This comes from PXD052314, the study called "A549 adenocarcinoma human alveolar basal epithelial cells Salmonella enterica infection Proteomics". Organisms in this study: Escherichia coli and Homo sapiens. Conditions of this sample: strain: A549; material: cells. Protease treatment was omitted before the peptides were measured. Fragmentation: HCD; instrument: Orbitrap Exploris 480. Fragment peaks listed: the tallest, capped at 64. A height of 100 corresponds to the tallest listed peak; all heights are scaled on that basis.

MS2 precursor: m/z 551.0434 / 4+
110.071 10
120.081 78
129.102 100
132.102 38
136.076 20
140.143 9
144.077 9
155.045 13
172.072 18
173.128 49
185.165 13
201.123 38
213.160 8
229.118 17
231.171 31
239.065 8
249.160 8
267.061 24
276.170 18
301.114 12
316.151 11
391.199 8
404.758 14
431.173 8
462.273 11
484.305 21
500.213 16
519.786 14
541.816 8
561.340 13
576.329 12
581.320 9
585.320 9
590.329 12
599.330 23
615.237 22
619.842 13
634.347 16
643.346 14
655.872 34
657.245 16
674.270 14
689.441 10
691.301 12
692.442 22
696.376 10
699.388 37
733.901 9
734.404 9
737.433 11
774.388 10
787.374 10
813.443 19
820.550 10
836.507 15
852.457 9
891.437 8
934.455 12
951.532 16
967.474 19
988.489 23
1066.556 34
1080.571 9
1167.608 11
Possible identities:
1. NGEFKDLSLDDFKGKYLVL (99%)
Modified residues: none
Molecular formula: C102H157N23O31
Theoretical neutral mass: 2200.1416 Da
Mass error: +1.3 ppm
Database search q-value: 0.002
Protein's organism: Homo sapiens
Measured neutral mass: 2200.144 Da
Peak identities: 120.081 is imm(F), 132.102 is y(1), 136.076 is imm(Y), 144.077 is a(2), 155.045 is b(2)-17, 172.072 is b(2), 173.128 is LS-28 internal, 201.123 is LS internal, 213.160 is y(2)-18, 229.118 is DL internal, 231.171 is y(2), 276.170 is FK internal, 301.114 is b(3), 316.151 is DLS internal, 391.199 is FKD internal, 462.273 is GKYL internal, 484.305 is y(8)^2, 541.816 is y(9)^2, 590.329 is y(10)-18^2, 599.330 is y(10)^2, 634.347 is y(16)^3, 655.872 is y(11)^2, 691.301 is b(6), 696.376 is y(18)^3, 699.388 is y(12)^2, 813.443 is y(14)^2